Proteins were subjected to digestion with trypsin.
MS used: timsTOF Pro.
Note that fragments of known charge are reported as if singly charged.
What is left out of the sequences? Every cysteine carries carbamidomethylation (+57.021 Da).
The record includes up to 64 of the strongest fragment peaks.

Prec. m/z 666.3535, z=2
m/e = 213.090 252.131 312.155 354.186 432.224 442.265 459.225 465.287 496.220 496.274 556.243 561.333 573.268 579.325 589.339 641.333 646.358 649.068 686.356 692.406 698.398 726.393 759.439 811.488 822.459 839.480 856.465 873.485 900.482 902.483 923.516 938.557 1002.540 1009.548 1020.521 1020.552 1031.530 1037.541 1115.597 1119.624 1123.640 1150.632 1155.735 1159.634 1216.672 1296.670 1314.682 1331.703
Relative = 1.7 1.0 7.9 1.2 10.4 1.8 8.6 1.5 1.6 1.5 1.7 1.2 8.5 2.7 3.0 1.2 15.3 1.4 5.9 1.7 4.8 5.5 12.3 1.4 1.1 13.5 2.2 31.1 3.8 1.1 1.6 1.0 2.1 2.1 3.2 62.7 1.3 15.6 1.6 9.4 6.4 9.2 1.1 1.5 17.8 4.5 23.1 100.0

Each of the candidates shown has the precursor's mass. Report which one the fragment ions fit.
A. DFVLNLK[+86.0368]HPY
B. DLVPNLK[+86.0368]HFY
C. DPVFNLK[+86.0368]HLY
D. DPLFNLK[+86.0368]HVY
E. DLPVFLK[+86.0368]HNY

C, that is, DPVFNLK[+86.0368]HLY. Matched b and y ions stand at 2 for A, 2 for B, 15 for C, 4 for D and 2 for E.

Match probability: 90%
Explained peaks: 213.090 [b2], 312.155 [b3], 432.224 [y3], 442.265 [NLK[+86.0368] internal], 459.225 [b4], 556.243 [b5-NH3], 573.268 [b5], 579.325 [NLK[+86.0368]H internal], 589.339 [FNLK[+86.0368] internal], 646.358 [y4], 686.356 [b6], 759.439 [y5], 856.465 [y6-NH3], 873.485 [y6], 900.482 [b7], 1009.548 [a8], 1020.521 [b8-NH3], 1020.552 [y7], 1037.541 [b8], 1119.624 [y8], 1150.632 [b9], 1216.672 [y9], 1331.703 [precursor]